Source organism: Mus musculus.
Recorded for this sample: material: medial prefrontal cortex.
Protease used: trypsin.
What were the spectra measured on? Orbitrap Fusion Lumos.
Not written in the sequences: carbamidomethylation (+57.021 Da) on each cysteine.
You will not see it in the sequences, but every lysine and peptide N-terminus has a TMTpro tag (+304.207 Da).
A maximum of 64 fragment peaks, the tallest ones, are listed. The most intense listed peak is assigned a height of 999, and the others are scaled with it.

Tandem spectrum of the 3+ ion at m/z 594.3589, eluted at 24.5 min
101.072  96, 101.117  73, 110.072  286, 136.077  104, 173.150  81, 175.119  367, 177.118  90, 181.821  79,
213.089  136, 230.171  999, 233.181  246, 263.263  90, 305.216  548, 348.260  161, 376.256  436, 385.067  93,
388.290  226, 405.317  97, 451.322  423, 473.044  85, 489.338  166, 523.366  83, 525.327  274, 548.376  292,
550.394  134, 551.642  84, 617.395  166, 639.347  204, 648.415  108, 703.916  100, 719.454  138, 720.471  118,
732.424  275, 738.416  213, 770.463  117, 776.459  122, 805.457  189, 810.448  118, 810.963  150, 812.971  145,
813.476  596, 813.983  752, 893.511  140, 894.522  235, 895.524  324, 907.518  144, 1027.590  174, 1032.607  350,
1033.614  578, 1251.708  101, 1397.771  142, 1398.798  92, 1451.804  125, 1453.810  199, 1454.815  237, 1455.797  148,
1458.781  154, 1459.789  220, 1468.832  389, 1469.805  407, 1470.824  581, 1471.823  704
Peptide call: AIQDTNNLKR [90%]
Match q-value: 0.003; Neutral mass: 1780.055 Da
Fragment ions:
| m/z | ion |
|---|---|
| 101.072 | Imm-Q |
| 175.119 | y(1) |
| 305.216 | intact tag |
| 348.260 | a(1) |
| 376.256 | b(1) |
| 489.338 | b(2) |
| 525.327 | y(6)++ |
| 617.395 | b(3) |
| 732.424 | b(4) |
| 1032.607 | y(6)-NH3 |